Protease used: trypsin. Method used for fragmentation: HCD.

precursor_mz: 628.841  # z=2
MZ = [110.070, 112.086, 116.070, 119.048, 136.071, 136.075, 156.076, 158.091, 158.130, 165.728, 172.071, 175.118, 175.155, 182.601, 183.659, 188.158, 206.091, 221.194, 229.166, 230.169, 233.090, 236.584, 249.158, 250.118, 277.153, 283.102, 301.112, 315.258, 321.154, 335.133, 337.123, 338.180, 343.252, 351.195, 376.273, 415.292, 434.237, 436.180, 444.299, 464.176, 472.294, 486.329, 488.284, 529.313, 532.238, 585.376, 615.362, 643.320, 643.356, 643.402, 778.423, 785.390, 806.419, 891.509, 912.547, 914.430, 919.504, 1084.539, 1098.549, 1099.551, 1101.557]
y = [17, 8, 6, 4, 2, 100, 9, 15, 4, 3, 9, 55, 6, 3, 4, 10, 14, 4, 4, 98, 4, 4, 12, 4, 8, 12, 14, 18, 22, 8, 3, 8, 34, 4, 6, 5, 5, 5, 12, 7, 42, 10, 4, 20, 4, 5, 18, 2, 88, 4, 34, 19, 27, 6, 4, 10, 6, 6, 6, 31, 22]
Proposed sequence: [+229.1629]-LEGNYLYR, confident, 99%
Mods: a TMT 6/10/11-plex tag on the N-terminus | Matched intensity: 76% | Bond coverage: 7 of 7 | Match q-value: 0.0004
Matched peaks: 175.12 = y1+; 338.18 = y2+; 785.39 = y6+; 914.43 = y7+; 343.25 = b1+; 472.29 = b2+; 529.31 = b3+; 643.36 = b4+; 806.42 = b5+; 919.50 = b6+; 158.09 = y1-NH3+; 321.15 = y2-NH3+; 434.24 = y3-NH3+; 315.26 = a1+; 444.30 = a2+; 615.36 = a4+; 778.42 = a5+; 891.51 = a6+; 172.07 = int. GN; 249.16 = int. YL-CO; 277.15 = int. YL; 283.10 = int. EGN-H2O; 301.11 = int. EGN; 335.13 = int. GNY; 464.18 = int. EGNY; 112.09 = imm(R-NH3); 136.08 = imm(Y); 230.17 = tag ion